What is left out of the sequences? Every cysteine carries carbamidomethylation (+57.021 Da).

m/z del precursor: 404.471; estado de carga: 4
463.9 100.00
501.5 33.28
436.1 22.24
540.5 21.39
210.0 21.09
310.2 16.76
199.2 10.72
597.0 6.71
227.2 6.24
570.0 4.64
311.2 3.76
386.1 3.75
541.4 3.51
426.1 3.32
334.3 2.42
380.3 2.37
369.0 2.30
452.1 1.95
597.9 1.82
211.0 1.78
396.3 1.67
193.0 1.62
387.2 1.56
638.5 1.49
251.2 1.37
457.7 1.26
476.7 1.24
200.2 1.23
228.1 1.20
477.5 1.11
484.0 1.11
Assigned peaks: 310.2 y2, 334.3 y6^2, 570.0 y10^2, 380.3 y10^3, 426.1 y11^3, 463.9 y12^3, 501.5 y13^3, 227.2 b2, 436.1 b12^3, 199.2 a2
Rank 1: LLLHWGVEGGKDYK
Confidence: very strong
Also possible: nothing close
Elemental formula: C76H115N19O20; Intensity explained: 71%; From protein: Uncharacterized protein (CHLRE_07g319300v5, A0A2K3DIY0); Position in protein: 113-126; Species: Chlamydomonas reinhardtii; Order taken from the database: W5-E8, G9-D12, Y13-K14

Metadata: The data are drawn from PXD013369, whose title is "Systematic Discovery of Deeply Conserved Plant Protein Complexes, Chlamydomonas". The sample material stems from Chlamydomonas reinhardtii. The sample: run type: fraction series; strain: UTEX 2337 (cell wall-less); material: whole cells; extract: nuclear extract (CelLytic PN kit); method: size exclusion fractionation (BioSep-SEC-s4000), Orbitrap Fusion; fraction: 27. The peptides come from proteins digested with trypsin. Fragments were measured at unit resolution, so match them within 0.5 m/z.